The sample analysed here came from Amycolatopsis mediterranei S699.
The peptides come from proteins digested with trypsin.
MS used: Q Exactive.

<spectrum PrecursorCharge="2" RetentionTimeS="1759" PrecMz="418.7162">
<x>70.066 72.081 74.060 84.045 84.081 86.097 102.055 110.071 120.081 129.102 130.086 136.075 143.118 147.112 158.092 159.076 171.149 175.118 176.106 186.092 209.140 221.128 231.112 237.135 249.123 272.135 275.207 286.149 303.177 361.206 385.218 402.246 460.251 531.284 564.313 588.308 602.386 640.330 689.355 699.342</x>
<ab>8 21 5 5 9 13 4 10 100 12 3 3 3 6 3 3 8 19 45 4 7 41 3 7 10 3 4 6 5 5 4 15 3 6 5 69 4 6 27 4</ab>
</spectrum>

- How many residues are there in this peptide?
  The peptide is 7 residues long.

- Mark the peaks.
  175.118  y1 +R
303.177  y2 +Q
402.246  y3 +V
531.284  y4 +E
588.308  y5 +G
689.355  y6 +T
249.123  b2 +FT
158.092  y1-NH3
286.149  y2-NH3
385.218  y3-NH3
231.112  b2-H2O
221.128  a2
159.076  int. TG
72.081  Imm-V
74.060  Imm-T
84.045  Imm-E-H2O
102.055  Imm-E
120.081  Imm-F

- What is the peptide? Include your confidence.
  1. FTGEVQR (prob. 99%)

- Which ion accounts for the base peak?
  Ion Imm-F is the peak at m/z 120.081: the immonium ion of phenylalanine.